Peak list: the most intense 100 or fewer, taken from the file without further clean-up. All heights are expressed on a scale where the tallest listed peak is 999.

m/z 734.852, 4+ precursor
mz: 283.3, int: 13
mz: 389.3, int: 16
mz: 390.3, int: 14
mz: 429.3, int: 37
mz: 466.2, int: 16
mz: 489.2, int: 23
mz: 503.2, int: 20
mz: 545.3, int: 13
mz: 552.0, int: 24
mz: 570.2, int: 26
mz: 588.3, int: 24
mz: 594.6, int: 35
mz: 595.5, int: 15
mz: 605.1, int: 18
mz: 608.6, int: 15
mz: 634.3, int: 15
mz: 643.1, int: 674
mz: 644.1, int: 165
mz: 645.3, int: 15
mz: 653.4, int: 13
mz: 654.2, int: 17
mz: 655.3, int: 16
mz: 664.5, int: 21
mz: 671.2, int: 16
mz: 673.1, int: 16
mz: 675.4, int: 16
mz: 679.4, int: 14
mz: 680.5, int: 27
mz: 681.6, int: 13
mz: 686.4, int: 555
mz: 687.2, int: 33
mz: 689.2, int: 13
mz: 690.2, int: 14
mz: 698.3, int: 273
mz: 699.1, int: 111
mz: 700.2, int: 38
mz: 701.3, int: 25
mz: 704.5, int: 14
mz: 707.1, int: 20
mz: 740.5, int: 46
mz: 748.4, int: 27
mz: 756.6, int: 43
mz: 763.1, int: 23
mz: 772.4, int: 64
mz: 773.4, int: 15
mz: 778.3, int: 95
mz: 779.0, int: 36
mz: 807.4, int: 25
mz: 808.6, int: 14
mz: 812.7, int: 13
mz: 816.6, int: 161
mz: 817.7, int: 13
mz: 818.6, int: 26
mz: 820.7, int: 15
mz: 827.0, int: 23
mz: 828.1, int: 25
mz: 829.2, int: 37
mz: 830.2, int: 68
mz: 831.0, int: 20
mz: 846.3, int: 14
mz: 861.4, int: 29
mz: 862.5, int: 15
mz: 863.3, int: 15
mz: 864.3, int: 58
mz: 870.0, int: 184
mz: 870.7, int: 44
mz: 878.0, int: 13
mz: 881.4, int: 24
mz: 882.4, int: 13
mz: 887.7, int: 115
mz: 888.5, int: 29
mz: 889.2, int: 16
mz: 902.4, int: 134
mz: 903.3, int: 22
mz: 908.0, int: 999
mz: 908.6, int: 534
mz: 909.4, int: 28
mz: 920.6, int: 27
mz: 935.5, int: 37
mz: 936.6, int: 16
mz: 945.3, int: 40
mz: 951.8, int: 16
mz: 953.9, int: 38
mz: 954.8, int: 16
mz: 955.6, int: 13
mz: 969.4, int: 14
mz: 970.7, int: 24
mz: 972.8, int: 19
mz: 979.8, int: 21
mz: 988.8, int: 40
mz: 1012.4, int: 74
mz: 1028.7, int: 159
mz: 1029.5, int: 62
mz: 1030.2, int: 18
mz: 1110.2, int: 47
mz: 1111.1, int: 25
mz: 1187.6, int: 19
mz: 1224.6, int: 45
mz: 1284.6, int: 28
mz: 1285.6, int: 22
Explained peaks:
489.2: y4
588.3: y5
748.4: y6
861.4: y7
1284.6: y11
643.1: y11(2+)
707.1: y12(2+)
756.6: y13(2+)
887.7: y15(2+)
1028.7: y18(2+)
686.4: y18(3+)
1110.2: y19(2+)
778.3: y20(3+)
816.6: y21(3+)
870.0: y22(3+)
908.0: y23(3+)
881.4: b7
763.1: b13(2+)
827.0: b14(2+)
570.2: y5-H2O
698.3: y12-H2O(2+) or y12-NH3(2+)
862.5: y7+i
882.4: b7+i
1285.6: y11+i
Putative peptide: SQNC[Carbamidomethyl]DIYPGKDFVQPPTKIC[Carbamidomethyl]VGC[Carbamidomethyl]PR
Conf.: 99%
Molecular formula: C126H198N36O39S3 | Monoisotopic mass: 2935.3779 Da | Intensity explained: 57% | Cleavages seen: 14 of 24 | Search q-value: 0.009 | Protein match: Kininogen-1 (KNG1, P01042) | Protein positions: 245-269 | Taxon: Homo sapiens | Specificity: one end was not made by the enzyme

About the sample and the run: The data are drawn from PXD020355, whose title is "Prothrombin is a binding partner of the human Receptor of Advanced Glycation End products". Organism(s): Homo sapiens. Conditions of this sample: material: plasma; extract: pull-down eluate, SDS-PAGE gel band, trypsin and chymotrypsin in-gel digest; fraction: gel spot 38. The digest was prepared with chymotrypsin. MS2 spectra: CID, acquired on LTQ Orbitrap. Fragments were measured at unit resolution, so match them within 0.5 m/z.